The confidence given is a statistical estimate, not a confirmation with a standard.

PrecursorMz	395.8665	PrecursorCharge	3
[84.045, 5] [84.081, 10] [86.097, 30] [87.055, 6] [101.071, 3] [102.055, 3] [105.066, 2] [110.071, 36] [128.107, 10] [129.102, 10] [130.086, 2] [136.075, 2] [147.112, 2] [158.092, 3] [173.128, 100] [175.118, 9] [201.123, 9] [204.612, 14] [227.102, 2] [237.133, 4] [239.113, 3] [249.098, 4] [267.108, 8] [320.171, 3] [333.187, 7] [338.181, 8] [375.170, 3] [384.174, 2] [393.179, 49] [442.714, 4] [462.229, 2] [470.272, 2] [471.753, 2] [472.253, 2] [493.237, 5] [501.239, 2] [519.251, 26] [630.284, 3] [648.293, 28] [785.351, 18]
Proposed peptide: SITVHEGESAR
Estimated probability: 99%
Elemental formula: C48H80N16O19
Theoretical neutral mass: 1184.5786 Da
Error: -0.8 ppm
From protein: Titin (Ttn, A2ASS6)
Residues: 34358-34368
Taxon: Mus musculus
Precursor neutral mass: 1184.578 Da
Order taken from the database: S1-I2, S9-A10
Fragment annotation: 84.045 Imm-E-H2O; 86.097 Imm-L/I; 102.055 Imm-E; 110.071 Imm-H; 158.092 y1-NH3; 173.128 a2; 175.118 y1; 201.123 b2; 237.133 VH internal; 239.113 HE-CO internal; 249.098 HE-H2O internal; 267.108 HE internal; 320.171 TVH-H2O internal; 333.187 y3; 338.181 TVH internal; 384.174 y7-H2O++; 393.179 y7++; 442.714 y8++; 462.229 y4; 493.237 y9++; 501.239 y5-H2O; 519.251 y5; 630.284 y6-H2O; 648.293 y6; 785.351 y7

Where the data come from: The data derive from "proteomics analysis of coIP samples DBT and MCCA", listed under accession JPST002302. Source species: Mus musculus. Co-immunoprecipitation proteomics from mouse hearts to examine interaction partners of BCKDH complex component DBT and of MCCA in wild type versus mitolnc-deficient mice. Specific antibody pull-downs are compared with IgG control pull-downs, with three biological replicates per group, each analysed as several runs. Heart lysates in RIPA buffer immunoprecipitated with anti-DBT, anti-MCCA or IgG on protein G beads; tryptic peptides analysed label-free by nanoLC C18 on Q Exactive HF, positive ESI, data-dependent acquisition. Experimental condition: treatment: anti-MCCA antibody pull-down. Proteolysis was carried out with trypsin. Fragmentation mode: HCD.